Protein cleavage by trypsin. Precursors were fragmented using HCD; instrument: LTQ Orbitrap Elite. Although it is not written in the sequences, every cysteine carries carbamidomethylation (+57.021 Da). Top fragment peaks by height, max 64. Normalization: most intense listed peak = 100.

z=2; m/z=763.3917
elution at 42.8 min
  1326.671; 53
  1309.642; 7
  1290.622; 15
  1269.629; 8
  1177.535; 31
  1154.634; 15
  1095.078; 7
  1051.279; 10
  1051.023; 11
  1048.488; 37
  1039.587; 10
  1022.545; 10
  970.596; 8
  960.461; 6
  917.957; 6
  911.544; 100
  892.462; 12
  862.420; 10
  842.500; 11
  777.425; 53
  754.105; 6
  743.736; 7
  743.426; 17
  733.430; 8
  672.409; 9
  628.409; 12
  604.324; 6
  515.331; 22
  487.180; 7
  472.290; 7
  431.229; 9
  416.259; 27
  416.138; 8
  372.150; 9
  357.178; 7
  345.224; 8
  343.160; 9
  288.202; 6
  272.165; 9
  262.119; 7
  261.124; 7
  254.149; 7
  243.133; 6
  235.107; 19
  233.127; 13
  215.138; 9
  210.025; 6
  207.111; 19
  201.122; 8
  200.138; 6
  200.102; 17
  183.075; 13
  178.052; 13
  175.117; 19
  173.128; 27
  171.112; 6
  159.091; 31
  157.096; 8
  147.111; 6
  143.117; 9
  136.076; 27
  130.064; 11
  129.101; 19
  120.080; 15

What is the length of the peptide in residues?
Its length is 14 residues.

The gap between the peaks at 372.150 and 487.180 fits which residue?
The match is asparagine (N) with deamidation: gap 115.030, residue mass 115.027.

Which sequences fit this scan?
#1 AQGDN(deam)QPWLVAGIR: 99%

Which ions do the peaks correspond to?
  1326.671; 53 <y12>
  1309.642; 7 <y12-NH3>
  1290.622; 15 <?>
  1269.629; 8 <?>
  1177.535; 31 <?>
  1154.634; 15 <y10>
  1095.078; 7 <?>
  1051.279; 10 <?>
  1051.023; 11 <?>
  1048.488; 37 <?>
  1039.587; 10 <y9>
  1022.545; 10 <?>
  970.596; 8 <?>
  960.461; 6 <?>
  917.957; 6 <?>
  911.544; 100 <y8>
  892.462; 12 <?>
  862.420; 10 <?>
  842.500; 11 <?>
  777.425; 53 <?>
  754.105; 6 <?>
  743.736; 7 <?>
  743.426; 17 <?>
  733.430; 8 <?>
  672.409; 9 <?>
  628.409; 12 <y6>
  604.324; 6 <?>
  515.331; 22 <y5>
  487.180; 7 <b5>
  472.290; 7 <?>
  431.229; 9 <?>
  416.259; 27 <y4>
  416.138; 8 <internal-QGDN(deam)>
  372.150; 9 <b4>
  357.178; 7 <?>
  345.224; 8 <y3>
  343.160; 9 <?>
  288.202; 6 <y2>
  272.165; 9 <?>
  262.119; 7 <?>
  261.124; 7 <?>
  254.149; 7 <?>
  243.133; 6 <?>
  235.107; 19 <?>
  233.127; 13 <?>
  215.138; 9 <?>
  210.025; 6 <?>
  207.111; 19 <?>
  201.122; 8 <?>
  200.138; 6 <?>
  200.102; 17 <b2>
  183.075; 13 <b2-NH3>
  178.052; 13 <?>
  175.117; 19 <y1>
  173.128; 27 <?>
  171.112; 6 <?>
  159.091; 31 <imm W>
  157.096; 8 <?>
  147.111; 6 <?>
  143.117; 9 <?>
  136.076; 27 <?>
  130.064; 11 <?>
  129.101; 19 <?>
  120.080; 15 <?>

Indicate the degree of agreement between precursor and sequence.
The calculated m/z is 763.3915, so the error is +0.2 ppm.

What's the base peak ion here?
m/z 911.544 is labelled y8, which refers to the last 8 residues (PWLVAGIR), charge 1+.

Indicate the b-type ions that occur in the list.
b2, b4 and b5.